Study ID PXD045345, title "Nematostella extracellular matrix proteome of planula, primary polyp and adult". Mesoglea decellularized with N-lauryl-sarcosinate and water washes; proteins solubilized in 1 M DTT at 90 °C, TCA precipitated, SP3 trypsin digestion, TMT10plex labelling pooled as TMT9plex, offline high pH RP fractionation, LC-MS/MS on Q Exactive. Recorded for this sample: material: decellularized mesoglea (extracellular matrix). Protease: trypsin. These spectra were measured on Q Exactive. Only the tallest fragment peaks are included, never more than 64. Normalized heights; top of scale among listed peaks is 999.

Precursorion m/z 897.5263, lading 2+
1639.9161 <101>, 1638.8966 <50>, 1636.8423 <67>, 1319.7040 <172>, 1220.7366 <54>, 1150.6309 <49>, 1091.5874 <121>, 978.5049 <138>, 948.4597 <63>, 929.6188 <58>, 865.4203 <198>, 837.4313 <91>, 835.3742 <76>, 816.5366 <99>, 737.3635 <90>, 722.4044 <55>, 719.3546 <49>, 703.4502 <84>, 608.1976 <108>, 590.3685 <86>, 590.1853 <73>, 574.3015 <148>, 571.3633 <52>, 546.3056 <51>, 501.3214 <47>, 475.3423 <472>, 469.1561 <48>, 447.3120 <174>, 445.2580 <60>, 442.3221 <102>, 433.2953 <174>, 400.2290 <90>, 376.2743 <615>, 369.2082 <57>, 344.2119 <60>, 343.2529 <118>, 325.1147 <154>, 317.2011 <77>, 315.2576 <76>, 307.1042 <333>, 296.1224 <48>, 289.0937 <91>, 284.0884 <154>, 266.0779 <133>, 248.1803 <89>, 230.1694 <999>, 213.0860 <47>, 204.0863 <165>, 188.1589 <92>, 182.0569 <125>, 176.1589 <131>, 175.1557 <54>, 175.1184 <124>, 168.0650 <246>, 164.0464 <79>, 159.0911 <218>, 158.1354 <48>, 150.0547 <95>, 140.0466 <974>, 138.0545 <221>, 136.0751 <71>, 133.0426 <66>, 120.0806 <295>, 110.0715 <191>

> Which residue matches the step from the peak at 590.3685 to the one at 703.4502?
That is a gap of 113.0817, so it matches leucine or isoleucine (L/I) (residue mass 113.0841).

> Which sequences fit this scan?
[TMT6plex]-SQEYQILLDVK[TMT6plex], probability 99%

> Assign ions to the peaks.
376.2743	y1 +K[TMT6plex]
475.3423	y2 +V
590.3685	y3 +D
703.4502	y4 +L
816.5366	y5 +L
929.6188	y6 +I
1220.7366	y8 +YQ
317.2011	b1 +[TMT6plex]-S
445.2580	b2 +Q
574.3015	b3 +E
737.3635	b4 +Y
865.4203	b5 +Q
978.5049	b6 +I
1091.5874	b7 +L
1319.7040	b9 +LD
719.3546	b4-H2O
546.3056	a3
837.4313	a5
136.0751	immonium Y
230.1694	whole tag